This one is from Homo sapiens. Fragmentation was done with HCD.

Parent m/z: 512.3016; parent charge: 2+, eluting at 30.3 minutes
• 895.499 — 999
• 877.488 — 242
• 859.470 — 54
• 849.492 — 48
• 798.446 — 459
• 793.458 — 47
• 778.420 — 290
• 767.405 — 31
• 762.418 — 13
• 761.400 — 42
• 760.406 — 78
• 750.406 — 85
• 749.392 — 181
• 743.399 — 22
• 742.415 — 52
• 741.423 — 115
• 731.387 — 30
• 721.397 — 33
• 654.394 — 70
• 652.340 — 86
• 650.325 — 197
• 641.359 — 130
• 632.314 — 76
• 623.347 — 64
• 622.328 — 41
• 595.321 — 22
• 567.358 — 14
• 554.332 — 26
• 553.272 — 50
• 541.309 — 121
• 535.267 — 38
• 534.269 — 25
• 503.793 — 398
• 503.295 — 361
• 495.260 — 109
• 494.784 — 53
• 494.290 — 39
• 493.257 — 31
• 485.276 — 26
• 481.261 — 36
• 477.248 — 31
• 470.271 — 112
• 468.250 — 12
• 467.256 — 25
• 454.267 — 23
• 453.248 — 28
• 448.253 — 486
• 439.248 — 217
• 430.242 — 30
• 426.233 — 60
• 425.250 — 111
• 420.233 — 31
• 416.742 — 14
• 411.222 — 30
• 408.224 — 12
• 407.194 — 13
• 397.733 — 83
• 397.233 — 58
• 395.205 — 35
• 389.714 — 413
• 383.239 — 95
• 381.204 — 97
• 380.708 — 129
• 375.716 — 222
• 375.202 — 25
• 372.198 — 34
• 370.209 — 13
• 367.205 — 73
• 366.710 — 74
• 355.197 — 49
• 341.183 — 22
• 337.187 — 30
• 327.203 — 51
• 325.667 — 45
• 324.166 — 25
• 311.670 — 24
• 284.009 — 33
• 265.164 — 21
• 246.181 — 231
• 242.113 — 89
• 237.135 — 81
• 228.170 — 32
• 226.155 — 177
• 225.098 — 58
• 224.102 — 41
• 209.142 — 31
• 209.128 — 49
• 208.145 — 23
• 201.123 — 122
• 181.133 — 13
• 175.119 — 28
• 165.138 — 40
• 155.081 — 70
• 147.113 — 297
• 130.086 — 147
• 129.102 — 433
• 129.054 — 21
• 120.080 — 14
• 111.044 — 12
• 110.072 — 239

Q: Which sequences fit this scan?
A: {"KPGSLASHVK": "99%"}

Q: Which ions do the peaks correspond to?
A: immonium H 110.07; y1-H2O 129.10; y1-NH3 130.09; y1 147.11; internal PG 155.08; internal SL 201.12; b2-H2O 208.15; b2-NH3 209.13; internal PGS-H2O 224.10; internal SH 225.10; b2 226.16; y2-H2O 228.17; internal HV 237.14; internal PGS 242.11; y2 246.18; b3-H2O 265.16; internal SHV 324.17; internal PGSL 355.20; b4 370.21; b8-H2O 2+ 380.71; b8-NH3 2+ 381.20; y3 383.24; b8 2+ 389.71; internal ASHV 395.21; internal PGSLA 426.23; b9-H2O 2+ 430.24; b9 2+ 439.25; y9 2+ 448.25; y4-NH3 453.25; y4 470.27; precursor-H2O 2+ 503.30; precursor-H2O 2+ isotope 503.79; y5 541.31; b6 554.33; b7-H2O 623.35; b7 641.36; y6 654.39; y7 741.42; b8-H2O 760.41; b8-NH3 761.40; b8 778.42; y8 798.45; a9 849.49; b9-H2O 859.47; b9 877.49; y9 895.50